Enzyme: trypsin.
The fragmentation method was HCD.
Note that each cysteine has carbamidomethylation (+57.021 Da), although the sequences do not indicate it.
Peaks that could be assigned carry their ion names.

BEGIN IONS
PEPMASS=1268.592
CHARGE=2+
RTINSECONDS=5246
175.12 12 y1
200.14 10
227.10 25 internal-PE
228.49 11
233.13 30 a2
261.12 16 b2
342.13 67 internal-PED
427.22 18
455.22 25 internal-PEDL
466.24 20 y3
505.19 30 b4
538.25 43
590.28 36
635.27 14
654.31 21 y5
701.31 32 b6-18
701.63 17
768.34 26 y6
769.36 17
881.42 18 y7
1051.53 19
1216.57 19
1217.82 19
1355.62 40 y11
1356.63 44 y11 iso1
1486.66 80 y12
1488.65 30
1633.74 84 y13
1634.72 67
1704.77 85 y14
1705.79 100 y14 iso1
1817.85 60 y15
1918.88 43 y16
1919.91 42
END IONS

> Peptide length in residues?
It contains 21 residues.

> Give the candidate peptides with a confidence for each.
  YPEDLTLAFMSCNLINGMYQR, 0.99

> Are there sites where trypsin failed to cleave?
No, none.

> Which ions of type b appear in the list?
b2 and b4.

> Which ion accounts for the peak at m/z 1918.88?
m/z 1918.88 is identified as y16, representing the last 16 residues (TLAFMSCNLINGMYQR), charge 1+.